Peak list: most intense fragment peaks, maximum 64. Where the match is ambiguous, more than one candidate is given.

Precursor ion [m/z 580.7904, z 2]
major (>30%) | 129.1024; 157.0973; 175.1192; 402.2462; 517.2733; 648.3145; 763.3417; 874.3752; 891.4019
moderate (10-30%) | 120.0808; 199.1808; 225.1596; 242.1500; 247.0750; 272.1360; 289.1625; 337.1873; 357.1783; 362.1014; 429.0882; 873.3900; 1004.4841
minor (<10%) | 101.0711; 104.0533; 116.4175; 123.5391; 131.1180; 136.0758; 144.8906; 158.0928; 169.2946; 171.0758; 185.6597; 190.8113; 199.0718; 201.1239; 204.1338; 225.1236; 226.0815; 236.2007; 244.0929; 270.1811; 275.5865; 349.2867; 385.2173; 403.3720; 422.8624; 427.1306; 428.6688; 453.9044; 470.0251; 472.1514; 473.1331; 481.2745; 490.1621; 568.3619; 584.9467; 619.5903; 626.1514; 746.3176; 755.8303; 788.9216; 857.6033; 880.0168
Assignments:
175.1192 → y1
289.1625 → y2
402.2462 → y3
517.2733 → y4
648.3145 → y5
763.3417 → y6
891.4019 → y7
1004.4841 → y8
157.0973 → b1
270.1811 → b2
158.0928 → y1-17
272.1360 → y2-17
385.2173 → y3-17
746.3176 → y6-17
873.3900 → y7-18
874.3752 → y7-17
129.1024 → a1
242.1500 → int(LQ)
244.0929 → int(QD)
247.0750 → int(DM)
357.1783 → int(LQD)
362.1014 → int(DMD)
490.1621 → int(QDMD)
101.0711 → immonium Q
104.0533 → immonium M
Peptide candidates:
  [+43.0058]-LLQDMDINR, probability 99%
PTMs: carbamylation on the N-terminus
Calculated monoisotopic mass: 1159.5656 Da
Mass error: +0.6 ppm
Intensity explained: 71%
Bonds covered: 8 of 8
Source protein: Lipopolysaccharide-responsive and beige-like anchor protein (LRBA, P50851)
Organism: Homo sapiens
Order taken from the database: none

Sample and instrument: Species sampled: Homo sapiens. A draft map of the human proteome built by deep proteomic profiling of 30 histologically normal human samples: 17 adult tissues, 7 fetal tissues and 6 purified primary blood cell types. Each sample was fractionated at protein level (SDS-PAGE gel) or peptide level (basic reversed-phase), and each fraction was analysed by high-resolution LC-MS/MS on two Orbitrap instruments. Experimental condition: clinical group: histologically normal; time: adult; material: CD4+ T cells; extract: basic reversed-phase peptide fractionation; method: basic reversed-phase fractionation, LTQ Orbitrap Velos; fraction: 08. Proteolysis was carried out with trypsin. MS/MS fragmentation: HCD.